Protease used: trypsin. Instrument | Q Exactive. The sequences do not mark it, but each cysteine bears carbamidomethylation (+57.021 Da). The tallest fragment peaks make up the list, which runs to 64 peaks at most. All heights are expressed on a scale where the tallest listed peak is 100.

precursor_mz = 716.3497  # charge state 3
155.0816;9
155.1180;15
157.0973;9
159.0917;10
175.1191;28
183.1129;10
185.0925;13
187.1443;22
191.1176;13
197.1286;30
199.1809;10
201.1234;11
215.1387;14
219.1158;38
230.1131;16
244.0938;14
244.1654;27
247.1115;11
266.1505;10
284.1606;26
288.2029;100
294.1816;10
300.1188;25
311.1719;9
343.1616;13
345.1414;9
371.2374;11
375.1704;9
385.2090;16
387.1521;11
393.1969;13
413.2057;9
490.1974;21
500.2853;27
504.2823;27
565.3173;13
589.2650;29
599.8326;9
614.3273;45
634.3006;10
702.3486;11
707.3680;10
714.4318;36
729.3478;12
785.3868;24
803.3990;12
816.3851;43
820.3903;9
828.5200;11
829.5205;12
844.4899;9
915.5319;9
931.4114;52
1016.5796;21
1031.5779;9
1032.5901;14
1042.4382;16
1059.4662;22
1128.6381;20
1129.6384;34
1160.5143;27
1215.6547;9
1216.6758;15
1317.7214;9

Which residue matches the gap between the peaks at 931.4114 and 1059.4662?
Delta = 128.0548; match: glutamine (Q) (residue mass 128.0586).

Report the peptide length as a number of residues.
Number of residues: 19.

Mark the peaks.
175.1191 -> y1 +R; 288.2029 -> y2 +L; 500.2853 -> y4 +PD; 614.3273 -> y5 +N; 729.3478 -> y6 +D; 816.3851 -> y7 +S; 931.4114 -> y8 +D; 1059.4662 -> y9 +Q; 1160.5143 -> y10 +T; 247.1115 -> b2 +M[+15.9949]V; 375.1704 -> b3 +Q; 490.1974 -> b4 +D; 589.2650 -> b5 +V; 702.3486 -> b6 +L; 803.3990 -> b7 +T; 1042.4382 -> y9-NH3; 183.1129 -> b2-CH4SO; 311.1719 -> b3-CH4SO; 785.3868 -> b7-H2O; 219.1158 -> a2; 187.1443 -> int. LT-CO; 197.1286 -> int. LT-H2O; 215.1387 -> int. LT; 230.1131 -> int. TQ; 244.0938 -> int. QD; 343.1616 -> int. VQD; 345.1414 -> int. TQD

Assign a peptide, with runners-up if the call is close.
#1 M[+15.9949]VQDVLTLATQDSDNPDLR [very high, 99%]

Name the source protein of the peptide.
Clathrin/coatomer adaptor adaptin-like N-terminal domain-containing protein (PANT1444_LOCUS19258, A0A7S0NE38), residues 536 to 554.

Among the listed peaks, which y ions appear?
y1, y2, y4, y5, y6, y7, y8, y9 and y10.

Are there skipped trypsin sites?
The peptide contains none.

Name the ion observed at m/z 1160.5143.
Peak at m/z 1160.5143, assigned y10: the last 10 residues (TQDSDNPDLR), charge 1+.